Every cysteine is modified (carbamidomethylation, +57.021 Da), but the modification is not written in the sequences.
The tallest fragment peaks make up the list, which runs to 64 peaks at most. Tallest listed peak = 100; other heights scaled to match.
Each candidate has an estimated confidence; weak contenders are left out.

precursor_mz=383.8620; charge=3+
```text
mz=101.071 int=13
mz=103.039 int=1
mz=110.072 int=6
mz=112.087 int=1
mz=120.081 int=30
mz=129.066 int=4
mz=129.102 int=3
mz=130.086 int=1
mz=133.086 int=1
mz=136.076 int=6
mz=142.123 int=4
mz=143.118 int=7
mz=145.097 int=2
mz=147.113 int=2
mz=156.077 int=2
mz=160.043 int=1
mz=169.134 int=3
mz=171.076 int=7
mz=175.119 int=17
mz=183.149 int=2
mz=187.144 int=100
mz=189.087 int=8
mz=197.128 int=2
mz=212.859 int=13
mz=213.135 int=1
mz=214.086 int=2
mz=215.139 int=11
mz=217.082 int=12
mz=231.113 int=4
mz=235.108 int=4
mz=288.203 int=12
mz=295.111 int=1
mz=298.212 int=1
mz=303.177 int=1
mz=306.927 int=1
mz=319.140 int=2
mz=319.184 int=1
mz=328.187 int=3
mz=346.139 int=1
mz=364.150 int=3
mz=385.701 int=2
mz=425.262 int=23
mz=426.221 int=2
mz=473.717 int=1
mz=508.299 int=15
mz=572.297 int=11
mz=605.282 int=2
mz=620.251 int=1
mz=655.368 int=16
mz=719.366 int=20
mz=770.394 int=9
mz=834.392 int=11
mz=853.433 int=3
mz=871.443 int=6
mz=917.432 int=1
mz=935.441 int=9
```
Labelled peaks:
  175.119 y1
  288.203 y2
  425.262 y3
  213.135 y3^2
  572.297 y4
  719.366 y5
  834.392 y6
  935.441 y7
  215.139 b2
  508.299 y4-CH4SO
  655.368 y5-CH4SO
  770.394 y6-CH4SO
  871.443 y7-CH4SO
  917.432 y7-H2O
  197.128 b2-H2O
  187.144 a2
  189.087 internal-TD-CO
  217.082 internal-TD
  295.111 internal-FM[Oxidation]
  346.139 internal-TDF-H2O
  364.150 internal-TDF
  110.072 imm. H
  112.087 imm. R-NH3
  120.081 imm. F
Leading candidate: TLTDFM[Oxidation]HLR
Chance of being right: 99%
Calculated mass: 1148.5648 Da | Bonds covered: 7 of 8 | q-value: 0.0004 | Measured neutral mass: 1148.564 Da

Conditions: Sample source (organism): Nicotiana benthamiana. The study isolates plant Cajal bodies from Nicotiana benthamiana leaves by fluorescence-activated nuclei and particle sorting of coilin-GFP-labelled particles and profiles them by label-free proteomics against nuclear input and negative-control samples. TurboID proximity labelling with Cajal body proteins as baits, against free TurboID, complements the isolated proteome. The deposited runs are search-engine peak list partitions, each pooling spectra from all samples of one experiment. Experimental condition: material: leaf; extract: streptavidin-enriched biotinylated proteins; treatment: biotin labelling; method: Q Exactive HF, top7; pooled peak list. Protease: trypsin. Where isotope peaks gave a fragment's charge, it was converted to its singly charged m/z.